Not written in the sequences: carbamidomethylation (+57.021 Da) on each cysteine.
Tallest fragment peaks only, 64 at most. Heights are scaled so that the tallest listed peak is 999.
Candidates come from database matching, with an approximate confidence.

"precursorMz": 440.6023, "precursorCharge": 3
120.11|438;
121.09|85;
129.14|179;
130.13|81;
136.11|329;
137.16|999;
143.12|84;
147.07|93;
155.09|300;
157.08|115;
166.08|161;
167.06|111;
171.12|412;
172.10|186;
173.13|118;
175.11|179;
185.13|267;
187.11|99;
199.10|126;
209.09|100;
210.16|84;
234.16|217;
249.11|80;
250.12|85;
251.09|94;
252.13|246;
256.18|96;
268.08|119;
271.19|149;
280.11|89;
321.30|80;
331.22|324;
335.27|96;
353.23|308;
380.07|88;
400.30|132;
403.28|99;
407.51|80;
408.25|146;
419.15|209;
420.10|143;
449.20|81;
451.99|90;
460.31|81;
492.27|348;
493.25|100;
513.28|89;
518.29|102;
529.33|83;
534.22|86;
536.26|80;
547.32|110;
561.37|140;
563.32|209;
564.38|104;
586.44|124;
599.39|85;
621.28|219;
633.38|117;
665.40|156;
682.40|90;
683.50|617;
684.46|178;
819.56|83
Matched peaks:
137.16 → y1-H2O
155.09 → y1
171.12 → a2
199.10 → b2
256.18 → y2 or b3
353.23 → y3
561.37 → y10++
586.44 → y5
683.50 → y6
684.46 → y6 13C
819.56 → y7
Ranked matches:
#1 VVGNMK[+8.0142]PPK[+8.0142]PTK[+8.0142]	almost certain
Elemental formula: C40[13C]18H102N10[15N]6O15S
Calculated mass: 1318.7857 Da
Backbone bonds with an ion: 6 of 11
Precursor neutral mass: 1318.785 Da
Residues whose order the peaks leave open: G3-M5, P8-K9, P10-T11

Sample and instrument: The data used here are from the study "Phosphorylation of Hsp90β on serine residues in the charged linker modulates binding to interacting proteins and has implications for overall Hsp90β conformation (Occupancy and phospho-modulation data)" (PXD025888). The sample was obtained from Homo sapiens. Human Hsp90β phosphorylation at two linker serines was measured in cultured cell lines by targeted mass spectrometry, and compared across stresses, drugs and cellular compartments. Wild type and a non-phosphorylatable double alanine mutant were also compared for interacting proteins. Mass spectrometer: Orbitrap Fusion. Low-resolution MS/MS; allow 0.5 m/z on fragment masses.